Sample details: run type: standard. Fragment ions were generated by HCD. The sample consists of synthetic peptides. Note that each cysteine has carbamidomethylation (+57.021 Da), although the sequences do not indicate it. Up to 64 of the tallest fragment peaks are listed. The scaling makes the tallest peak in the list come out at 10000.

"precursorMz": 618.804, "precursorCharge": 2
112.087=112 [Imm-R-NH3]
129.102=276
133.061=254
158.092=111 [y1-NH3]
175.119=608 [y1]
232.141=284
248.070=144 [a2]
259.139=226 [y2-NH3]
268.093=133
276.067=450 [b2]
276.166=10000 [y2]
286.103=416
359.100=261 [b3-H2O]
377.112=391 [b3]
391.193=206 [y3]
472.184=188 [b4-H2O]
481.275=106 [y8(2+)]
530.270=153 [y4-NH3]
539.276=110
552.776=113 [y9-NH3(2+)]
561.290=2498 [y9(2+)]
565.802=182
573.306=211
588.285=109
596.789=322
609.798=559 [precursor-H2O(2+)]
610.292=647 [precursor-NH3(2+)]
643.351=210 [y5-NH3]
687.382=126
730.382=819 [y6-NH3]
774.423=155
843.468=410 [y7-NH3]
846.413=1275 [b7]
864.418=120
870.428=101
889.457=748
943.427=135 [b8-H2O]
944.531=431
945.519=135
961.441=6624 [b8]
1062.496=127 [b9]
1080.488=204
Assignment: DCTLSIRDTR (prob. 99%)
Elemental formula: C48H85N17O19S | Intensity explained: 86% | Bond coverage: 6 of 9 | Neutral mass: 1235.593 Da